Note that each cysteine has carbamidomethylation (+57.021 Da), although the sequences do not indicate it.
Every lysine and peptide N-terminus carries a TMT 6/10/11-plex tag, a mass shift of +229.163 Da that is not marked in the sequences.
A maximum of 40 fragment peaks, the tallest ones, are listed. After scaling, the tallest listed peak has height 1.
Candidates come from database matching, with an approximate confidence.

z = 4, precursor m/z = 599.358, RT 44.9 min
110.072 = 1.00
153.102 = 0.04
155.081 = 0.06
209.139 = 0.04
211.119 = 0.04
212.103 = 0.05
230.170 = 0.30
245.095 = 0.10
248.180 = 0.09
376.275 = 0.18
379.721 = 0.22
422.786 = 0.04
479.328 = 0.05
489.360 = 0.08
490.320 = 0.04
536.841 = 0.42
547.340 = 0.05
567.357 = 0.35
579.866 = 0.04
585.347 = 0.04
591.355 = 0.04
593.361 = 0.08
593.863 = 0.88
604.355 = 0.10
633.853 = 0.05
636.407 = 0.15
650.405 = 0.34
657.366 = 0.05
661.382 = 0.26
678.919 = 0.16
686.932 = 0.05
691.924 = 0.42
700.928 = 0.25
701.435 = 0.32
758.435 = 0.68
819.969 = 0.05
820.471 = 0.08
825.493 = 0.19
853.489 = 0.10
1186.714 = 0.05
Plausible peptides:
#1 KIGSLDNITHVPGGGNK (confidence 99%)
Bond coverage: 12 of 16; Residues whose order the peaks leave open: K1-S4, H10-V11
Interpreted peaks:
- 110.072: immonium H
- 155.081: PG internal
- 212.103: PGG internal
- 230.170: cleaved tag
- 376.275: y1+
- 379.721: y6++
- 422.786: b4++
- 479.328: b5++
- 490.320: y2+
- 536.841: b6++
- 547.340: y3+
- 585.347: b7-NH3++
- 593.863: b7++
- 604.355: y4+
- 650.405: b8++
- 661.382: y5+
- 691.924: b9-H2O++
- 700.928: b9++
- 701.435: b9++ isotope
- 758.435: y6+
- 1186.714: b7+

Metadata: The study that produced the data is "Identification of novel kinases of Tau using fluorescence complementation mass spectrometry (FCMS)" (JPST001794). The sample was sourced from Homo sapiens. Conditions of this sample: treatment: in vitro phosphorylation by ZAP70. Protein cleavage by trypsin.